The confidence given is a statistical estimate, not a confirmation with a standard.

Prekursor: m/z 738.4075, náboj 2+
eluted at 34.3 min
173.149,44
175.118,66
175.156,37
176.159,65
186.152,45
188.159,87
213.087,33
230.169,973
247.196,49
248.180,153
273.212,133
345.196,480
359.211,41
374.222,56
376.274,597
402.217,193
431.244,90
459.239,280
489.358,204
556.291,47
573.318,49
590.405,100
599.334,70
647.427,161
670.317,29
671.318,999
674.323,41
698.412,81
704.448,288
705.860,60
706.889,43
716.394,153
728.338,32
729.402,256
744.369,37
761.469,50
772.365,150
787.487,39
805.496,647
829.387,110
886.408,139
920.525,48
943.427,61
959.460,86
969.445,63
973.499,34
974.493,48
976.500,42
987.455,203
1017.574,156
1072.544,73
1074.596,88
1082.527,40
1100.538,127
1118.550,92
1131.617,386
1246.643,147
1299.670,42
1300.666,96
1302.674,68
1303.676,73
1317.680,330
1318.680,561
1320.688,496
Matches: {"(tmt)-DGGPDTGGTLK(tmt)": "almost certain, 99%"}
Mods: a TMT 6/10/11-plex tag on the N-terminus and a TMT 6/10/11-plex tag on K11
Explained intensity: 68%
Bond coverage: 10 of 10
Source protein: LD24616p (cno, Q95TT5)
Position in protein: 251-261
Species: Drosophila melanogaster
Observed mass: 1474.800 Da
Matched peaks:
m/z 376.274: y1
m/z 489.358: y2
m/z 590.405: y3
m/z 647.427: y4
m/z 704.448: y5
m/z 805.496: y6
m/z 920.525: y7
m/z 1017.574: y8
m/z 1074.596: y9
m/z 1131.617: y10
m/z 345.196: b1
m/z 402.217: b2
m/z 459.239: b3
m/z 556.291: b4
m/z 671.318: b5
m/z 772.365: b6
m/z 829.387: b7
m/z 886.408: b8
m/z 987.455: b9
m/z 1100.538: b10
m/z 787.487: y6-18
m/z 969.445: b9-18
m/z 1082.527: b10-18
m/z 374.222: a2
m/z 431.244: a3
m/z 744.369: a6
m/z 959.460: a9
m/z 1072.544: a10
m/z 729.402: precursor-18^2+
m/z 213.087: int. PD
m/z 230.169: cleaved tag

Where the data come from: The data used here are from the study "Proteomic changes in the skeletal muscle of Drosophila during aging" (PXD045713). The sample was prepared from Drosophila melanogaster. The protease used was trypsin. Fragmentation was carried out by HCD, with Orbitrap Fusion as the instrument.